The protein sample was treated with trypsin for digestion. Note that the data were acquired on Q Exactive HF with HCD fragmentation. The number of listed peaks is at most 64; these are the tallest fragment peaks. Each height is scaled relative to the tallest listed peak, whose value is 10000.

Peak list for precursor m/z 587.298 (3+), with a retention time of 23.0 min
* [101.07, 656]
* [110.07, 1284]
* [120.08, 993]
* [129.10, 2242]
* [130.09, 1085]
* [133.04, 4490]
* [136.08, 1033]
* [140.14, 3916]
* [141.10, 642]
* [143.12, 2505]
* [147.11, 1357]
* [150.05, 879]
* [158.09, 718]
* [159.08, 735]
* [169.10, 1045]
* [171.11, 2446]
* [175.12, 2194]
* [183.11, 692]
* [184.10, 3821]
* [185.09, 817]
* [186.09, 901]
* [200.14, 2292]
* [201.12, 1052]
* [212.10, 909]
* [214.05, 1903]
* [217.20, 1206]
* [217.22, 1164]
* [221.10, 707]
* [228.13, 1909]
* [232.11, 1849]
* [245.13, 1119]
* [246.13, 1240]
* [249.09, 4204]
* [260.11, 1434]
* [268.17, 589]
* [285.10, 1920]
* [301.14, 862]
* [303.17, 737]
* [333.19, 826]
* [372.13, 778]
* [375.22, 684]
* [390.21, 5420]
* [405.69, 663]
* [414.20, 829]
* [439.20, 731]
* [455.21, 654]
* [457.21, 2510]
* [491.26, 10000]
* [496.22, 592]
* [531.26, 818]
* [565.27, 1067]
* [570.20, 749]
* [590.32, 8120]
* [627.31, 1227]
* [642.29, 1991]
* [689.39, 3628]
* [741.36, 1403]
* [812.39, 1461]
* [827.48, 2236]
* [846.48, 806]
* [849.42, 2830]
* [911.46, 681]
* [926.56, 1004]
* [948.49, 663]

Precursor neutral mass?
Taking the proton mass 1.00728 off the m/z and then multiplying by 3 gives 1758.872 Da.

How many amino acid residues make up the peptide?
Peptide length = 16 residues.

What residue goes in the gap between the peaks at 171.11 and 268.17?
That is a gap of 97.06, so it matches proline (P) (residue mass 97.05).

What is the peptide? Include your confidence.
VAPMK(+100.02)GQVC(+57.02)VVTGASR
ID confidence: confident

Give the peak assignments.
491.26 y5
590.32 y6
390.21 y4
133.04 immonium C(cam)
689.39 y7
849.42 y8
457.21 PMK(+100.02) internal
143.12 a2
171.11 b2
200.14 QV-CO internal
175.12 y1
642.29 PMK(+100.02)GQ internal
228.13 QV internal
232.11 VC(+57.02)-CO internal
812.39 b7
260.11 VC(+57.02) internal
741.36 b14-NH3^2
627.31 b5
245.13 y2-NH3
201.12 VT internal
169.10 AP internal
186.09 GQ internal
414.20 K(+100.02)GQ internal
333.19 y3
159.08 TG internal
158.09 y1-NH3
183.11 VT-H2O internal
911.46 b8
948.49 y9
101.07 immonium Q
141.10 AP-CO internal
268.17 b3